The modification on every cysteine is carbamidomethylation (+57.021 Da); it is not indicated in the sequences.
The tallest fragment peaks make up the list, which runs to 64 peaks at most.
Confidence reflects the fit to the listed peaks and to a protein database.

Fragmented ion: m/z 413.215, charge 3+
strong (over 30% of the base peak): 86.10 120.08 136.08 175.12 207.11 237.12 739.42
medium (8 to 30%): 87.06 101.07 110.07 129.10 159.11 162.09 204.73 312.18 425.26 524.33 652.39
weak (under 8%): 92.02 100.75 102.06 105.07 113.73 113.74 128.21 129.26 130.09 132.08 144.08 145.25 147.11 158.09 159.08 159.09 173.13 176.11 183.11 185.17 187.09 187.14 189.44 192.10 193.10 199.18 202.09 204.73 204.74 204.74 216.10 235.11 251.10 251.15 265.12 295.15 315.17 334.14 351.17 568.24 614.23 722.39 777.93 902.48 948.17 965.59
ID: SFTYSQVIHR
Match probability: 0.99
PTMs: none
Theoretical neutral mass: 1236.6251 Da
Backbone bonds with an ion: 8 of 9
Order taken from the database: S1-F2
Annotated peaks:
a2 207.11
imm F 120.08
internal TY-CO 237.12
imm L/I 86.10
y6 739.42
imm Y 136.08
y1 175.12
y3 425.26
y2 312.18
y4 524.33
imm Q 101.07
imm H 110.07
y5 652.39
internal SQ 216.10
internal TY 265.12
b2 235.11
internal SQV 315.17
y2-NH3 295.15
internal IH 251.15
internal YS 251.10
y6-NH3 722.39
y1-NH3 158.09
y7 902.48
b5-H2O 568.24

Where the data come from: The digestion used trypsin. The mass spectrometer was Q Exactive.